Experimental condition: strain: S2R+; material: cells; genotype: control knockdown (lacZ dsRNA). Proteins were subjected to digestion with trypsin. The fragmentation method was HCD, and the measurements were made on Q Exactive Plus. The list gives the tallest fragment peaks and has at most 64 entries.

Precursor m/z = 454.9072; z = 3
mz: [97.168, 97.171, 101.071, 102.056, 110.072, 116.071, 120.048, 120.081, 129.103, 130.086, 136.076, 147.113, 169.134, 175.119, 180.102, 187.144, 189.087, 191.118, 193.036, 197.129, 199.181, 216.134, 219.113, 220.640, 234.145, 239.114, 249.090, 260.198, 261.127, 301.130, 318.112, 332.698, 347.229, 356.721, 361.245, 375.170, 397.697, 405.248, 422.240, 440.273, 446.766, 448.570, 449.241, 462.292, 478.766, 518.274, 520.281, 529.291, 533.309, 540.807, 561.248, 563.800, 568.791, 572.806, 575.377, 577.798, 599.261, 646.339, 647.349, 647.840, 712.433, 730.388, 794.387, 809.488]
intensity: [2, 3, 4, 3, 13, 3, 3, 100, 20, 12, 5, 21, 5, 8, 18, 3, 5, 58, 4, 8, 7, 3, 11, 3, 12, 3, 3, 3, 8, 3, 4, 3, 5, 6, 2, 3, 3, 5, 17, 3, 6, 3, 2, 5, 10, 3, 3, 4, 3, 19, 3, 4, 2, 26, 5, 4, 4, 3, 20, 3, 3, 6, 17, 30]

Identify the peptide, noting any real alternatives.
AFSTM[Oxidation]PHLTTLK
Chance of being right: 99%
Other contenders: none close

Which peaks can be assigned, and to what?
110.072 immonium H | 120.081 immonium F | 129.103 y1-H2O+ | 130.086 y1-NH3+ | 147.113 y1+ | 189.087 internal ST | 191.118 a2+ | 219.113 b2+ | 249.090 internal TM[Oxidation] | 260.198 y2+ | 356.721 y6++ | 361.245 y3+ | 405.248 y7++ | 446.766 y8-CH4SO++ | 462.292 y4+ | 478.766 y8++ | 520.281 y9-H2O++ | 529.291 y9++ | 540.807 y10-CH4SO++ | 563.800 y10-H2O++ | 572.806 y10++ | 575.377 y5+ | 646.339 y11++ | 712.433 y6+ | 809.488 y7+

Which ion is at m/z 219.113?
You are looking at b2+ at m/z 219.113, which corresponds to the first 2 residues (AF), charge 1+.

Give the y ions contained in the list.
y1, y2, y3, y4, y5, y6, y7, y8, y9, y10 and y11.

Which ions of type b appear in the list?
b2.

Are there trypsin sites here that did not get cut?
It has none.